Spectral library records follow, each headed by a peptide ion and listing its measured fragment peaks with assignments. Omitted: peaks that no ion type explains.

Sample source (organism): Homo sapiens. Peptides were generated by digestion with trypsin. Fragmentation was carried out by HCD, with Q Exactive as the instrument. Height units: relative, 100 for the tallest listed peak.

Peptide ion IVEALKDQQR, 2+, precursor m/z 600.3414
84.045	9	immonium E-18
84.081	25	immonium K-17
86.097	73	immonium L/I
101.071	8	immonium Q
112.087	8	immonium R-17
175.119	26	y1
185.165	100	a2
201.087	8	internal-EA
213.159	53	b2
300.154	12	internal-VEA
303.177	10	y2
337.682	9	y5^2+
342.203	17	b3
394.223	8	y6^2+
413.239	22	b4
429.743	20	y7^2+
431.235	34	y3
485.259	25	y8-18^2+
494.265	40	y8^2+
543.799	36	y9^2+
546.263	41	y4
674.358	53	y5
787.441	37	y6
858.479	40	y7
969.513	8	y8-18
970.496	10	y8-17
987.521	78	y8
1086.593	8	y9
Reliability: 99%

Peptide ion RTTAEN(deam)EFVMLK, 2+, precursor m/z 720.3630
104.053	44	immonium M
120.081	67	immonium F
129.102	95	y1-18
130.086	42	y1-17
147.113	86	y1
260.197	60	y2
391.238	46	y3
559.284	24	b5
674.310	83	b6
711.852	21	precursor-17^2+
766.421	19	y6
803.357	74	b7
950.420	87	b8
1021.495	32	a9
1049.490	100	b9
1152.534	27	a10
1180.531	98	b10
1265.618	23	y11-18
1293.614	31	b11
Reliability: 99%

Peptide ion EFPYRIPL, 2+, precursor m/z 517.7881
84.045	5	immonium E-18
86.097	44	immonium L/I
102.055	5	a1
120.081	39	immonium F
136.075	4	immonium Y
229.154	41	y2
249.123	70	a2
259.108	8	b2-18
277.117	6	b2
379.731	79	y6^2+
417.224	17	internal-PYR
498.340	15	y4
530.307	16	internal-PYRI
661.403	38	y5
675.324	17	b5-18
693.333	5	b5
758.455	100	y6
788.412	8	b6-18
Reliability: 99%